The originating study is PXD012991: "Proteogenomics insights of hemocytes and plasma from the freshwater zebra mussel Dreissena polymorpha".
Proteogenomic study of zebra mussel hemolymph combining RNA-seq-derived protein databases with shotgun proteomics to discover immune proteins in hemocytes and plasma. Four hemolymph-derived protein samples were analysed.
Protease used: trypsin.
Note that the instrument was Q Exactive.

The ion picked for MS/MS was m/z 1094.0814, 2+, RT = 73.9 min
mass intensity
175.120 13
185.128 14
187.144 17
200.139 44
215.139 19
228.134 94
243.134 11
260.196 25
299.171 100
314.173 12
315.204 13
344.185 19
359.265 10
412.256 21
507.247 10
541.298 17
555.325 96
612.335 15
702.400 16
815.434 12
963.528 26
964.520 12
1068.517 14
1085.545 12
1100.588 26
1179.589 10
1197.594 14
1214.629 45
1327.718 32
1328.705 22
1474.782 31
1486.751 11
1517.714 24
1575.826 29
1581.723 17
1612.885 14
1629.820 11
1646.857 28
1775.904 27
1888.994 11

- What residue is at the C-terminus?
  The residue is lysine (K).

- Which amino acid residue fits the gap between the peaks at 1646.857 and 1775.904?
  The peaks are 129.047 apart, matching glutamate (E) with residue mass 129.043.

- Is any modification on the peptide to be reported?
  No.

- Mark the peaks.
  b3 299.17
b2 228.13
y10 1214.63
a2 200.14
y11 1327.72
y12 1474.78
y13 1575.83
y14 1646.86
y15 1775.90
y8 963.53
y9 1100.59
y2 260.20
b4 412.26
int(LE-CO) 215.14
b5 541.30
b6 612.34
y10-NH3 1197.59
int(LA) 185.13
int(ALE) 314.17
int(LE) 243.13
y16 1888.99
y3 359.27

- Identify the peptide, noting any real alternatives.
  NLALEATFINHNFSQQVLK 0.99

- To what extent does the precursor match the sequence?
  Theoretical m/z = 1094.0815, thus error = -0.1 ppm.